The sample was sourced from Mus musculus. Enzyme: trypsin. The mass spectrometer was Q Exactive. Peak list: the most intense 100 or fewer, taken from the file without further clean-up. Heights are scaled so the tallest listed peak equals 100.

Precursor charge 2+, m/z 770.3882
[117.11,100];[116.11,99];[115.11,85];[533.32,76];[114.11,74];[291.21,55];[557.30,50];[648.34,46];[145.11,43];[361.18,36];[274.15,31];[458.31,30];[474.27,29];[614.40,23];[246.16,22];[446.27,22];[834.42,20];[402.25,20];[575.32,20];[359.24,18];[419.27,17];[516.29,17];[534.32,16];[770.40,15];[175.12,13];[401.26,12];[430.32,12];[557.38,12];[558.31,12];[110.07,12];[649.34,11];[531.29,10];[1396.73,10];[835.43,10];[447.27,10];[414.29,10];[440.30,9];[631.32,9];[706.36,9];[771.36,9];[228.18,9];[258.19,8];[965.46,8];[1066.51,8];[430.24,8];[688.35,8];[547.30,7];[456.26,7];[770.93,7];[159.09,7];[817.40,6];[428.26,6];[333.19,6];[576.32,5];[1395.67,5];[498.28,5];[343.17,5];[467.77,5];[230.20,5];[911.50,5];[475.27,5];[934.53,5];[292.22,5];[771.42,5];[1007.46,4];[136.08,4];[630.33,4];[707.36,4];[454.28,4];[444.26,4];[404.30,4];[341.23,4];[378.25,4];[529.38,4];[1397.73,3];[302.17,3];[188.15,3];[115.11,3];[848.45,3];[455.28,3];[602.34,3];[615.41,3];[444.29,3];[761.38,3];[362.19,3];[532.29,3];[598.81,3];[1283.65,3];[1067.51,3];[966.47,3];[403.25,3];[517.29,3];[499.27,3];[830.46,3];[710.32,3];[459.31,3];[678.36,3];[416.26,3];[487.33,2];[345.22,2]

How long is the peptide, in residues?
10 residues long.

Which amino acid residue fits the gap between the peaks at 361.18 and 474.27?
Subtraction gives 113.09, which matches the residue mass of leucine or isoleucine (L/I) (113.08).

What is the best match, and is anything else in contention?
[iTRAQ4plex]-ESLTMWN[Deamidated]NQK[iTRAQ4plex]
Certainty: 99%

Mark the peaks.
{"114.11": "reporter", "115.11": "reporter", "115.11": "reporter", "116.11": "reporter", "117.11": "reporter", "145.11": "cleaved tag", "159.09": "imm(W)", "246.16": "a1", "274.15": "b1", "291.21": "y1", "292.22": "y1 iso1", "302.17": "int SLT", "333.19": "a2", "343.17": "b2-H2O", "361.18": "b2", "362.19": "b2 iso1", "401.26": "y2-H2O", "402.25": "y2-NH3", "403.25": "y2-NH3 iso1", "419.27": "y2", "446.27": "a3", "456.26": "b3-H2O", "474.27": "b3", "475.27": "b3 iso1", "516.29": "y3-NH3", "517.29": "y3-NH3 iso1", "533.32": "y3", "534.32": "y3 iso1", "557.30": "b4-H2O", "558.31": "b4-H2O iso1", "575.32": "b4", "576.32": "b4 iso1", "630.33": "y4-H2O", "631.32": "y4-NH3", "648.34": "y4", "649.34": "y4 iso1", "678.36": "a5", "688.35": "b5-H2O", "706.36": "b5", "707.36": "b5 iso1", "761.38": "prec-H2O(2+)", "817.40": "y5-NH3", "834.42": "y5", "835.43": "y5 iso1", "965.46": "y6", "966.47": "y6 iso1", "1007.46": "b7", "1066.51": "y7", "1067.51": "y7 iso1"}

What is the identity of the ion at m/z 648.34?
You are looking at y4 at m/z 648.34, which corresponds to the last 4 residues (NNQK), charge 1+.

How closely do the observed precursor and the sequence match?
Theory gives m/z 770.3894; the error is then -1.6 ppm.

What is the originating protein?
A-kinase anchor protein 4 (Akap4, Q60662), residues 503 to 512; the same sequence is also encoded elsewhere (other genes: 1).

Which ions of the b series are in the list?
b1, b2, b3, b4, b5 and b7.